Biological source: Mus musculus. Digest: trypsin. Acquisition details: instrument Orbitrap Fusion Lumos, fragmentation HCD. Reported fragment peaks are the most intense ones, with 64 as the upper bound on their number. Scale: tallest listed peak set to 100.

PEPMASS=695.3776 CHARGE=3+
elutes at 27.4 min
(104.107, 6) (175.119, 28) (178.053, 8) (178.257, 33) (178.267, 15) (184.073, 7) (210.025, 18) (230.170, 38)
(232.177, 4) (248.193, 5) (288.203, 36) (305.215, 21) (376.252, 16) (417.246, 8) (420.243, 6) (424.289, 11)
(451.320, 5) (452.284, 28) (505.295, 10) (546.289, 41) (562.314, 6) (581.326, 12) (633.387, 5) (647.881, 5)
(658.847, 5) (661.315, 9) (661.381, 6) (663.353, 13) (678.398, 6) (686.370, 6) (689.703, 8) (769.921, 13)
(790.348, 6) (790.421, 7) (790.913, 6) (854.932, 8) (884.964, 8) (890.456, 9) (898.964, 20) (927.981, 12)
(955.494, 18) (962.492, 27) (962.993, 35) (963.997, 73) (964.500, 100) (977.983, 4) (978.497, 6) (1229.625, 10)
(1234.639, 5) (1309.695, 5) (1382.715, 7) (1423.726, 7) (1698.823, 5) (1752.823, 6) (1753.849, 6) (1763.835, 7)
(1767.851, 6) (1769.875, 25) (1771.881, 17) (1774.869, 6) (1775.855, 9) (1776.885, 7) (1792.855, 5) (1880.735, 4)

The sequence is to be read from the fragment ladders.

The precursor, m/z 695.3776 with charge state 3+, has neutral mass 2083.111 Da.

With water plus a proton (19.018) as the starting point, the y ladder from the C-terminus reads:
y1 175.119: +156.101 = R
y2 288.203: +113.084 = L/I
y3 417.246: +129.043 = E
y4 546.289: +129.043 = E
y5 661.315: +115.026 = D
y6 790.348: +129.033 = E
y8 1309.695: +519.347 = perhaps K(+304.21) + S (order unknown)
y9 1423.726: +114.031 = N
Step from the last y ion to MH+: 660.39 = a gap that this step does not resolve

b series from the N-terminal end, starting value H+ (1.007):
b1 376.252: +375.245 = A with the terminal +304.21
b2 505.295: +129.043 = E
b3 562.314: +57.019 = G
b4 661.381: +99.067 = V

Reading, N- to C-terminus: (tmtpro)-AEGVN{519.347}EDEELR (unresolved stretches are given as masses). L is written for L/I.

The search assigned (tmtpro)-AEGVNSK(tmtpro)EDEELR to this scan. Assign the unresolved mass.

The gap of 519.347 is SK(tmtpro), calculated 519.334.
Total: 2083.104 Da calculated, 2083.111 Da from the precursor.

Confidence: 0.99
Peaks accounted for: 175.119 -> y1, 288.203 -> y2, 305.215 -> cleaved tag, 376.252 -> b1, 417.246 -> y3, 505.295 -> b2, 546.289 -> y4, 562.314 -> b3, 633.387 -> a4, 647.881 -> b7 2+, 661.315 -> y5, 661.381 -> b4, 689.703 -> parent-NH3 3+, 769.921 -> b9 2+, 790.348 -> y6, 790.421 -> y11 2+, 854.932 -> y12 2+, 890.456 -> b11-NH3 2+, 898.964 -> b11 2+, 955.494 -> b12 2+, 1309.695 -> y8, 1423.726 -> y9